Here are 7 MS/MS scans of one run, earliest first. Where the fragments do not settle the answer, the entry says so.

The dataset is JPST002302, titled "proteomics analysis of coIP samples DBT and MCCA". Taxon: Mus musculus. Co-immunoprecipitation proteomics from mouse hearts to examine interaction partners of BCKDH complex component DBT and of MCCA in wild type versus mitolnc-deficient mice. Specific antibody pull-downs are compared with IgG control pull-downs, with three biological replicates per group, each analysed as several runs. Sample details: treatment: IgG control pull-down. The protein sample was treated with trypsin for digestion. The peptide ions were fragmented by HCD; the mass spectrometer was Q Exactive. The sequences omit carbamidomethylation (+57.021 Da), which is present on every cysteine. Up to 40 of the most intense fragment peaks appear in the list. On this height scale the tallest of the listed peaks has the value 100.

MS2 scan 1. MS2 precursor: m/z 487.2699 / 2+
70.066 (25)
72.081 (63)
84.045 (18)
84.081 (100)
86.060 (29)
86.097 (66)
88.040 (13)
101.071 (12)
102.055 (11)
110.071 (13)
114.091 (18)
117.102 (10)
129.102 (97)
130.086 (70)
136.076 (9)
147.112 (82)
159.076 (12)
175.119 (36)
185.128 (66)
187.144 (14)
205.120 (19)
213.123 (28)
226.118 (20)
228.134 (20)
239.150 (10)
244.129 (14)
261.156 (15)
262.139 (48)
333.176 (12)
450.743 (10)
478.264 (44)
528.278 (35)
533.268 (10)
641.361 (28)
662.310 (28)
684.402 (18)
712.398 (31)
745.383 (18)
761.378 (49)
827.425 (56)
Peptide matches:
1) (ac)-VRTELADK 0.45
Peak annotations: imm. V = 72.08; imm. E-H2O = 84.05; imm. K-NH3 = 84.08; imm. L/I = 86.10; imm. D = 88.04; imm. E = 102.06; a1 = 114.09; y1-H2O = 129.10; y1-NH3 = 130.09; y1 = 147.11; LA internal = 185.13; y2-H2O = 244.13; y2 = 262.14; y3 = 333.18; precursor-H2O++ = 478.26; b4 = 528.28; b5 = 641.36; a6 = 684.40; b6 = 712.40; b7 = 827.43

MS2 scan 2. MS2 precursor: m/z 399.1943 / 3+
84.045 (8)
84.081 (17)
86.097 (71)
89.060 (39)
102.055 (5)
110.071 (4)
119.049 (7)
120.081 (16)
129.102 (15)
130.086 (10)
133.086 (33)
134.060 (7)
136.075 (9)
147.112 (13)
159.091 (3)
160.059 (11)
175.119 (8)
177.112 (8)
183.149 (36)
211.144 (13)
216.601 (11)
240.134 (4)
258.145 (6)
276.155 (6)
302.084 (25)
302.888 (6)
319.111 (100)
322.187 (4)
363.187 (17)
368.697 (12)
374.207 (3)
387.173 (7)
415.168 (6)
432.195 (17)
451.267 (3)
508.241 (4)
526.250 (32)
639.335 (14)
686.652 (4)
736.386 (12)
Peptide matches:
1) TTRRM(ox)EEEK 0.40
Peak annotations: imm. E-H2O = 84.05; imm. K-NH3 = 84.08; imm. E = 102.06; y1-H2O = 129.10; y1-NH3 = 130.09; y1 = 147.11; y2-H2O = 258.15; y2 = 276.16

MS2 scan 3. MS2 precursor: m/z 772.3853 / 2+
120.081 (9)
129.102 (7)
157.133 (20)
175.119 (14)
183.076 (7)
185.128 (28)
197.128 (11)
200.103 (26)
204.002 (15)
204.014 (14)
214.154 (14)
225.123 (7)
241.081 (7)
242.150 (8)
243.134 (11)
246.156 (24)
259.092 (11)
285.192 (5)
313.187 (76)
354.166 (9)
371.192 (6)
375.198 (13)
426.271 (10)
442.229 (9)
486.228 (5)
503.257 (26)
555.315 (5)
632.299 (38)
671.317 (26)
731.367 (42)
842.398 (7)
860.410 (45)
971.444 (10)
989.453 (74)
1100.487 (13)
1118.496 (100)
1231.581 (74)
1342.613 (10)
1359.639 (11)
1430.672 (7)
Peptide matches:
1) IAQLEEQ(deam)VEQEAR 0.99
Monoisotopic mass: 1542.7526 Da
Organism: Mus musculus
Peak annotations: a2 = 157.13; y1 = 175.12; b2 = 185.13; AQ internal = 200.10; QL-CO internal = 214.15; LE-H2O internal = 225.12; EE-H2O internal = 241.08; QL internal = 242.15; LE internal = 243.13; y2 = 246.16; EE internal = 259.09; a3 = 285.19; b3 = 313.19; QLE internal = 371.19; y3 = 375.20; b4 = 426.27; AQLE internal = 442.23; y4-NH3 = 486.23; y4 = 503.26; b5 = 555.32; y5 = 632.30; y11-H2O++ = 671.32; y6 = 731.37; y7-H2O = 842.40; y7 = 860.41; y8-H2O = 971.44; y8 = 989.45; y9-H2O = 1100.49; y9 = 1118.50; y10 = 1231.58; y11-NH3 = 1342.61; y11 = 1359.64; y12 = 1430.67

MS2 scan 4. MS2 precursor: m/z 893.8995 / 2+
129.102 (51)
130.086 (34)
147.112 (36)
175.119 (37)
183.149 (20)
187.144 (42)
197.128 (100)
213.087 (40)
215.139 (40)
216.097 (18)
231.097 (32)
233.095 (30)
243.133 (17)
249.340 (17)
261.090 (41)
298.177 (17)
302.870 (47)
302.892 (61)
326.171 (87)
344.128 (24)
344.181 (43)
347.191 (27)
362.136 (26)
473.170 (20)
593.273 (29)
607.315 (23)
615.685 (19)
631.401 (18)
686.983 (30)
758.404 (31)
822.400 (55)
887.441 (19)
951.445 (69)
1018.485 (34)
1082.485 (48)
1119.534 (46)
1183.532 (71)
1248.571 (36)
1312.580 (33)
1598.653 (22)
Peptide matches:
1) LTEMETMQ(deam)SQLM(ox)AEK 0.98
Monoisotopic mass: 1785.7835 Da
Organism: Mus musculus
Peak annotations: y1-H2O = 129.10; y1-NH3 = 130.09; y1 = 147.11; a2 = 187.14; b2-H2O = 197.13; TE-H2O internal = 213.09; b2 = 215.14; SQ internal = 216.10; TE internal = 231.10; TM internal = 233.10; EM internal = 261.09; b3-H2O = 326.17; TEM-H2O internal = 344.13; b3 = 344.18; y3 = 347.19; TEM internal = 362.14; y5 = 607.32; y7-CH4SO = 758.40; y7 = 822.40; y8-CH4SO = 887.44; y8 = 951.45; y9-CH4SO = 1018.49; y9 = 1082.49; y10-CH4SO = 1119.53; y10 = 1183.53; y11-CH4SO = 1248.57; y11 = 1312.58

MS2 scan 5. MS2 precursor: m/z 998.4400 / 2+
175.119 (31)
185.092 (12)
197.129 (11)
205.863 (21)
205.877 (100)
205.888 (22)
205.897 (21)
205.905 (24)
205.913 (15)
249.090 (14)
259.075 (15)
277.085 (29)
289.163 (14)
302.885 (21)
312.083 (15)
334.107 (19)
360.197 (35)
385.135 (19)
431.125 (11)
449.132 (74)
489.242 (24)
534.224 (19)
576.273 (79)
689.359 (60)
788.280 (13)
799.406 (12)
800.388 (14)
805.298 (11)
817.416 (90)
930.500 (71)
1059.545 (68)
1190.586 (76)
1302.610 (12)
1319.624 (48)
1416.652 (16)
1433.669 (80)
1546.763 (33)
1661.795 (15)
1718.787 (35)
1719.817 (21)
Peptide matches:
1) M(ox)EGDLNEMEIQLSQ(deam)ANR via the M+1 peak 0.90
Monoisotopic mass: 1993.8721 Da
Peak annotations: y1 = 175.12; a2 = 249.09; b2-H2O = 259.08; b2 = 277.09; y2 = 289.16; b3 = 334.11; y3 = 360.20; b4-CH4SO = 385.14; b4-H2O = 431.13; b4 = 449.13; y4 = 489.24; y5 = 576.27; y6 = 689.36; b7-NH3 = 788.28; y7-H2O = 799.41; y7-NH3 = 800.39; b7 = 805.30; y7 = 817.42; y8 = 930.50; y9 = 1059.55; y10 = 1190.59; y11-NH3 = 1302.61; y11 = 1319.62; y12-NH3 = 1416.65; y12 = 1433.67; y13 = 1546.76; y14 = 1661.80; y15 = 1718.79

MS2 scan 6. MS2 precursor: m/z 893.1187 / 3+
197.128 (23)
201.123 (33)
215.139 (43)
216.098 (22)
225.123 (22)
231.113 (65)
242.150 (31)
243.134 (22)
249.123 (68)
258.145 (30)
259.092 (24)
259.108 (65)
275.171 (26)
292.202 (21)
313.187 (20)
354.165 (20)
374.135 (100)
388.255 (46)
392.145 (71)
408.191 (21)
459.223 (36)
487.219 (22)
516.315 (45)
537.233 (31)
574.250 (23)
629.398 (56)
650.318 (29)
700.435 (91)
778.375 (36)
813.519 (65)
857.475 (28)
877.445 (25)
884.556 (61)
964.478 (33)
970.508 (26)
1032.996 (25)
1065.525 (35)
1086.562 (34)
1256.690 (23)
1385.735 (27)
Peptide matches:
1) EFDISQQN(deam)SKIEDEQALALQLQK via the M+1 peak 0.75
2) EFDISQ(deam)QNSKIEDEQALALQLQK via the M+1 peak 0.15
Organism: Mus musculus
Peak annotations (first sequence): IS internal = 201.12; IE-CO internal = 215.14; SQ internal = 216.10; IE-H2O internal = 225.12; LQ internal = 242.15; IE internal = 243.13; a2 = 249.12; y2-NH3 = 258.15; b2-H2O = 259.11; y2 = 275.17; QAL internal = 313.19; b3-H2O = 374.14; y3 = 388.26; b3 = 392.15; QN(deam)SK internal = 459.22; b4-H2O = 487.22; y4 = 516.32; b5-H2O = 574.25; y5 = 629.40; y6 = 700.44; y7 = 813.52; y15++ = 857.48; y8 = 884.56; y17-NH3++ = 970.51; y19++ = 1086.56; y11 = 1256.69; y12 = 1385.74

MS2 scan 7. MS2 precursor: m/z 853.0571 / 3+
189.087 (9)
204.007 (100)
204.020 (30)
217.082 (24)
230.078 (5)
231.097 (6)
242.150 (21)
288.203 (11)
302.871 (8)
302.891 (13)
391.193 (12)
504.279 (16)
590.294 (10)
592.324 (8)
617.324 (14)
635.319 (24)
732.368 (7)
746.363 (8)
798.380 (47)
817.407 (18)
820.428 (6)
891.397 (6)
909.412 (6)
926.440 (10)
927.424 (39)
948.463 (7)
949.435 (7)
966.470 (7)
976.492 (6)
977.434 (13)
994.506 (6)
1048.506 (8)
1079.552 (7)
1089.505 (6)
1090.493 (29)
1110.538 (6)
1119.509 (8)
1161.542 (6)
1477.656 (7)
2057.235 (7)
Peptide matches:
1) SEAPPHIFSISDN(deam)AYQ(deam)YMLTDR 0.90
Monoisotopic mass: 2556.1479 Da
Peak annotations: a2 = 189.09; b2 = 217.08; y3 = 391.19; y4 = 504.28; PPHIF internal = 592.32; y5 = 635.32; b7 = 732.37; y6 = 798.38; y7-H2O = 909.41; y7 = 927.42; b9-H2O = 948.46; b9 = 966.47; b10 = 1079.55; y8 = 1090.49